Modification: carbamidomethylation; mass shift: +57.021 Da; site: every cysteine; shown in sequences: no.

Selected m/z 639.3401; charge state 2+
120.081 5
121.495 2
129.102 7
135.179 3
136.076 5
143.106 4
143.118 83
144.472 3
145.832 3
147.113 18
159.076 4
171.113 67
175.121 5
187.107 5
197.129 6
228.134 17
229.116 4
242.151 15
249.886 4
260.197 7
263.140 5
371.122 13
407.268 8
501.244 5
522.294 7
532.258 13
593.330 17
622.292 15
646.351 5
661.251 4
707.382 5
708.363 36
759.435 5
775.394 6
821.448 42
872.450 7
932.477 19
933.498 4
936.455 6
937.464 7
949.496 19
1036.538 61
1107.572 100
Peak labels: 147.113 [y1 +K], 260.197 [y2 +L], 407.268 [y3 +F], 522.294 [y4 +N(+0.98)], 593.330 [y5 +A], 708.363 [y6 +D], 821.448 [y7 +L], 949.496 [y8 +Q], 1036.538 [y9 +S], 1107.572 [y10 +A], 171.113 [b2 +AV], 242.151 [b3 +A], 129.102 [y1-H2O], 932.477 [y8-NH3], 143.118 [a2], 159.076 [internal-AS], 120.081 [Imm-F]
ID: AVASQLDAN(+0.98)FLK
ID confidence: 0.99
Modifications: deamidation on N9
Calculated mass: 1276.6663 Da
Intensity explained: 76%
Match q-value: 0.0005
Measured neutral mass: 1276.666 Da

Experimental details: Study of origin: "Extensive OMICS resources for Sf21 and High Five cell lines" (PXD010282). The study covers Spodoptera frugiperda and Trichoplusia ni. Experimental condition: strain: High Five; material: cells; extract: tryptic peptides, high pH reversed-phase prefractionated; method: MaxQuant Andromeda peak list, HCD FTMS. The digestion used trypsin. Multiply charged fragments may be listed at their singly charged m/z, since the data were charge-deconvoluted.